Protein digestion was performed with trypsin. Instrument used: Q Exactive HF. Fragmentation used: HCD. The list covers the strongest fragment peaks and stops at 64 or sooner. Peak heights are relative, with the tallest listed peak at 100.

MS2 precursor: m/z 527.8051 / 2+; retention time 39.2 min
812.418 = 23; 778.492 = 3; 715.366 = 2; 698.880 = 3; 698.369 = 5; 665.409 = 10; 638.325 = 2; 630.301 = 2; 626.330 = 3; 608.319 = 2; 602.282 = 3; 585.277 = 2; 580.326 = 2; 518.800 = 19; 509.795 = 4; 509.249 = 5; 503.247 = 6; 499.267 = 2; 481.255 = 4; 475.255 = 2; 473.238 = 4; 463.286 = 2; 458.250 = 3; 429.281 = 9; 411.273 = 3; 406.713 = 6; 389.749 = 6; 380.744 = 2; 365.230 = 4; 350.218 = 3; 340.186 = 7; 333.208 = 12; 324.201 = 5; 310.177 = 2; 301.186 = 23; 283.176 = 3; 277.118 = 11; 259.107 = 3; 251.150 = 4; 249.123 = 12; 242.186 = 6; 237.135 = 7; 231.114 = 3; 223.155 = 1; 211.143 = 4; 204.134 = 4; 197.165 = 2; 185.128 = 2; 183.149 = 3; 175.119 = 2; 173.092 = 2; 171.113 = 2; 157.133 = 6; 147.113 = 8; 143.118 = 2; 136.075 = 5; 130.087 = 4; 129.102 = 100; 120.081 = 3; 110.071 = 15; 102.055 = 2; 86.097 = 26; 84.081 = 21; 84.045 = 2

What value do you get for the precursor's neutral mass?
It comes to 1053.596 Da, via (m/z − 1.00728) × 2.

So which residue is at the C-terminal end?
Lysine (K)

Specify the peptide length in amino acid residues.
It contains 9 residues.

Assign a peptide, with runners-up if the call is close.
#1 EFLHVKPGK	confident

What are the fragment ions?
m/z 129.102: y1-18
m/z 86.097: imm(L/I)
m/z 301.186: y3
m/z 84.081: imm(K-17)
m/z 518.800: p-18^2
m/z 110.071: imm(H)
m/z 249.123: a2
m/z 333.208: y6^2
m/z 277.118: b2
m/z 665.409: y6
m/z 429.281: y4
m/z 147.113: y1
m/z 389.749: y7^2
m/z 509.249: b4-18
m/z 130.087: y1-17
m/z 204.134: y2
m/z 365.230: HVK internal
m/z 626.330: b5
m/z 283.176: y3-18
m/z 778.492: y7
m/z 120.081: imm(F)
m/z 411.273: y4-18
m/z 259.107: b2-18
m/z 350.218: LHV internal
m/z 608.319: b5-18
m/z 102.055: a1
m/z 84.045: imm(E-18)
m/z 463.286: y8^2

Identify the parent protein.
Elongation factor P (efp, A0A1H4RTV9, Maribacter dokdonensis), residues 24 to 32; it is shared, with other genes numbering 1.

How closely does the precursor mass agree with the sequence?
Against the calculated m/z of 527.8058, the error is -1.4 ppm.

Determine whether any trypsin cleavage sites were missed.
No missed cleavages.

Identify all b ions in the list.
b2 and b5.